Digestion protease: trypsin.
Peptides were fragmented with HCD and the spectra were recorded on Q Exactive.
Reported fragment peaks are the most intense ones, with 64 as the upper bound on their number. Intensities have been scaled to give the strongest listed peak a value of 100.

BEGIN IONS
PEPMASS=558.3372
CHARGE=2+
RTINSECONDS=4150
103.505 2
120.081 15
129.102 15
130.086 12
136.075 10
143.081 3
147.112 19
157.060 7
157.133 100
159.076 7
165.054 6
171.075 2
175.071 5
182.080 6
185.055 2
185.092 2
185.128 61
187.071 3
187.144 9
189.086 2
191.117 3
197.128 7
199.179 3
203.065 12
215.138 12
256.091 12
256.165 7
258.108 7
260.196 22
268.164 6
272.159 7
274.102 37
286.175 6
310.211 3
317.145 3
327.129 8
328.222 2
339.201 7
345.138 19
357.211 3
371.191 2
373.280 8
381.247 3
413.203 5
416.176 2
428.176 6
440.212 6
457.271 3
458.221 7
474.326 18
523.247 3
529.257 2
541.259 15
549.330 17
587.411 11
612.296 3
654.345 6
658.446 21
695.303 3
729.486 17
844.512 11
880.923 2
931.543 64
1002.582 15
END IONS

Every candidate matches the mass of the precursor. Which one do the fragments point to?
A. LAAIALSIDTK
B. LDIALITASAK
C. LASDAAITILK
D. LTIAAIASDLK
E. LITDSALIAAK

Answer: C
Totals of matched b and y ions: 5 for A, 2 for B, 14 for C, 5 for D and 3 for E.

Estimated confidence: very strong
Explained peaks:
129.102,y1-18
130.086,y1-17
143.081,int. AA
147.112,y1
157.133,a2
159.076,int. AS
175.071,int. SD-28
185.055,int. SD-18
185.128,b2
187.071,int. DA
187.144,int. IT-28
197.128,int. IT-18
203.065,int. SD
215.138,int. IT
256.091,int. ASD-18
256.165,int. AAI
258.108,int. DAA
260.196,y2
268.164,int. AIT-18
272.159,b3
274.102,int. ASD
286.175,int. AIT
310.211,int. ITI-18
328.222,int. ITI
345.138,int. ASDA
357.211,int. AAIT
371.191,int. DAAI
373.280,y3
440.212,b5-18
457.271,y9-18^2+
458.221,b5
474.326,y4
529.257,b6
549.330,precursor-18^2+
587.411,y5
658.446,y6
729.486,y7
844.512,y8
931.543,y9
1002.582,y10